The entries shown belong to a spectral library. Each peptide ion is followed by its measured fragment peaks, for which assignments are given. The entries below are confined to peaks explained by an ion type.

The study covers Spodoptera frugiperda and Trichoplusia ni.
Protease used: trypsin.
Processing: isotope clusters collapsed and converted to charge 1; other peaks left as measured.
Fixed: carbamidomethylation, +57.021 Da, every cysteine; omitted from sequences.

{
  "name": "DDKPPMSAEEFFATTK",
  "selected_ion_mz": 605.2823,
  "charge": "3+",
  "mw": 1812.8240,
  "peakList": [[843.424, 100, "y7"], [120.081, 70, "imm(F)"], [567.313, 61, "y5"], [714.387, 60, "y6"], [972.474, 58, "y8"], [420.244, 47, "y4"], [349.210, 42, "y3"], [771.338, 39, "b7"], [129.102, 32, "y1-H2O"], [753.332, 19, "b7-H2O"], [684.308, 17, "b6"], [1100.463, 17, "b10"], [248.160, 14, "y2"], [147.113, 13, "y1"], [825.405, 12, "y7-H2O"], [728.346, 12, "y13++"], [424.187, 10, "internal EFF"], [456.217, 10, "b4"], [130.086, 8, "y1-NH3"]]
}
Match confidence: 0.99